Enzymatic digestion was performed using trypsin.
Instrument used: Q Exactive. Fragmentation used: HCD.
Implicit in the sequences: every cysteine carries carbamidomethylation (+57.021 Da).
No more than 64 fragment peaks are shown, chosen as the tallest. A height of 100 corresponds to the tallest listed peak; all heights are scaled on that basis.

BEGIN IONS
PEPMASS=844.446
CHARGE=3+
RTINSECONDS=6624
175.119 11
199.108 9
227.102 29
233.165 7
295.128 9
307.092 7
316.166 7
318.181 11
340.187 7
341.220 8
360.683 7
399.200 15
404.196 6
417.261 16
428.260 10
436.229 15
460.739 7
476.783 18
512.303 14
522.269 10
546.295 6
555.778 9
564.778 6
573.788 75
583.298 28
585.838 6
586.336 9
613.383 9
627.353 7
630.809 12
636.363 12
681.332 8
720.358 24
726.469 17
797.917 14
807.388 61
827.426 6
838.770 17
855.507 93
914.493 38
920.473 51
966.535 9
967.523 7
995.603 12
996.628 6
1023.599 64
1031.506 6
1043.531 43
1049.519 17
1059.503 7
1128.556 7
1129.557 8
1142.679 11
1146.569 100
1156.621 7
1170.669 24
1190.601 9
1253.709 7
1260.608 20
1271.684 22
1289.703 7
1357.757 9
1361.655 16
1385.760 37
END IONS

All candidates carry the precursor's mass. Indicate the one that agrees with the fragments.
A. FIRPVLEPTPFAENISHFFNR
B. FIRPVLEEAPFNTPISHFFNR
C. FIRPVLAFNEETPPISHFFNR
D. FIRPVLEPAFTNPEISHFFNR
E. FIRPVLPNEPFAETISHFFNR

The answer is D. b and y ion matches: 15 for A, 14 for B, 12 for C, 28 for D and 12 for E.

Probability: 0.99
Peak identities: {"175.119": "y1", "436.229": "y3", "583.298": "y4", "720.358": "y5", "360.683": "y5++", "807.388": "y6", "404.196": "y6++", "920.473": "y7", "460.739": "y7++", "1049.519": "y8", "1146.569": "y9", "573.788": "y9++", "1260.608": "y10", "630.809": "y10++", "1361.655": "y11", "681.332": "y11++", "417.261": "b3", "613.383": "b5", "726.469": "b6", "855.507": "b7", "428.260": "b7++", "476.783": "b8++", "1023.599": "b9", "512.303": "b9++", "1170.669": "b10", "585.838": "b10++", "636.363": "b11++", "1385.760": "b12", "1031.506": "y8-H2O", "1128.556": "y9-H2O", "564.778": "y9-H2O++", "1253.709": "b11-H2O", "627.353": "b11-H2O++", "797.917": "b14-NH3++", "233.165": "a2", "995.603": "a9", "1142.679": "a10", "1357.757": "a12", "838.770": "precursor-NH3+++", "199.108": "EP-CO internal", "227.102": "EP internal", "316.166": "PAF internal", "340.187": "LEP internal", "1129.557": "y9-H2O isotope"}